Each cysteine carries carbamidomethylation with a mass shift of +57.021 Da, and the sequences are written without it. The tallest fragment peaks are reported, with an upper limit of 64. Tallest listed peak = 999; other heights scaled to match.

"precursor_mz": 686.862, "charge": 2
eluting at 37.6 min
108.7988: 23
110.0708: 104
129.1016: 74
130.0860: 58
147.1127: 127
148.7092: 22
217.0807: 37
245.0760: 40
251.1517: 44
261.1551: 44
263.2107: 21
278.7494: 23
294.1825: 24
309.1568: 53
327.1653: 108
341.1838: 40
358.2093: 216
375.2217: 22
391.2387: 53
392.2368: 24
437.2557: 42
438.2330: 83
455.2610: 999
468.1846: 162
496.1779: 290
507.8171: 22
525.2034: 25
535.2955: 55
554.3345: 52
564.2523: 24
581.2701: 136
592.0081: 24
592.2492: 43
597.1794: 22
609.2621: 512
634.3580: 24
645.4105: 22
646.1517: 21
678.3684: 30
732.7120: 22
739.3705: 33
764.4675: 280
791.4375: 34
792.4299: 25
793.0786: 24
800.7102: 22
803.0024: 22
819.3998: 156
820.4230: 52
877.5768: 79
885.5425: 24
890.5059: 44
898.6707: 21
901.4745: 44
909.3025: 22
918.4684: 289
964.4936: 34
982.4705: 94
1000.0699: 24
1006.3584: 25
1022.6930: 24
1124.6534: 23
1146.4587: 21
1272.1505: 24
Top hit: DENHLPLVPPNK (almost certain, 99%)
Elemental formula: C61H97N17O19; Calculated monoisotopic mass: 1371.7147 Da; Bonds covered: 8 of 11; Precursor neutral mass: 1371.709 Da
Fragment annotation:
  110.0708 imm H
  129.1016 y1-18
  130.0860 y1-17
  147.1127 y1
  217.0807 a2
  245.0760 b2
  251.1517 internal HL
  261.1551 y2
  294.1825 internal VPP
  309.1568 internal PPN
  341.1838 y3-17
  358.2093 y3
  438.2330 y4-17
  455.2610 y4
  468.1846 a4
  496.1779 b4
  554.3345 y5
  581.2701 a5
  609.2621 b5
  764.4675 y7
  819.3998 b7
  918.4684 b8

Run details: Organism(s): Homo sapiens. Peptides were generated by digestion with trypsin. Fragmentation was done with HCD.